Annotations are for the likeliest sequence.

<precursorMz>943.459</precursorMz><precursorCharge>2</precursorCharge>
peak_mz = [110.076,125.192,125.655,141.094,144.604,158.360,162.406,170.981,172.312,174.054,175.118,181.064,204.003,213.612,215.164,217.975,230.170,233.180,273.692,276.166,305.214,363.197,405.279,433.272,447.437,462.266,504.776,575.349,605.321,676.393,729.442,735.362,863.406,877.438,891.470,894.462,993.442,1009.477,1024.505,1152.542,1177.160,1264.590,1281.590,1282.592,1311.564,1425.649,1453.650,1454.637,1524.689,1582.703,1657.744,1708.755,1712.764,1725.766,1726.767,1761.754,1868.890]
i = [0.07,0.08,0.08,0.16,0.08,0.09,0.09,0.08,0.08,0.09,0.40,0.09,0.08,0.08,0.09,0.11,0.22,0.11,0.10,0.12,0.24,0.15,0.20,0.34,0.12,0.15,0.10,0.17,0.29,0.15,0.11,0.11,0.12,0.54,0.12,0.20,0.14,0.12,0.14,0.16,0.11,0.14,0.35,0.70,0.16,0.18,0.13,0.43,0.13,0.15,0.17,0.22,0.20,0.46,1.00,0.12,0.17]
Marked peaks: 175.118 y1 +R; 276.166 y2 +T; 363.197 y3 +S; 462.266 y4 +V; 575.349 y5 +I; 676.393 y6 +T; 894.462 y7 +W[Dioxidation]; 1152.542 y9 +EE; 1281.590 y10 +E; 1453.650 y12 +GD; 433.272 b1 +[TMTpro]-Q; 605.321 b3 +GD; 863.406 b5 +EE; 1311.564 b8 +EW[Dioxidation]T; 877.438 y7-NH3; 405.279 a1; 305.214 intact tag
Sequence: [TMTpro]-QGDEEEW[Dioxidation]TIVSTR [0.90]
Elemental formula: C73[13C]7H125N19[15N]2O31; Theoretical neutral mass: 1884.9026 Da; Share of listed intensity explained: 36%; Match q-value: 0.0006; Residues the ladder does not order: G2-D3

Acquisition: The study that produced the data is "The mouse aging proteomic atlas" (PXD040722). Organism(s): Mus musculus. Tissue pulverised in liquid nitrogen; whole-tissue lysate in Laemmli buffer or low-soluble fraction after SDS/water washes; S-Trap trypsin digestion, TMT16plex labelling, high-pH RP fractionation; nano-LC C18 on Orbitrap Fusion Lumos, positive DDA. Experimental condition: strain: C57BL/6J; genotype: wild type; mixed in run: ages 6, 15, 24 and 30 months. The protein sample was treated with trypsin for digestion. For these measurements the instrument was Orbitrap Fusion Lumos.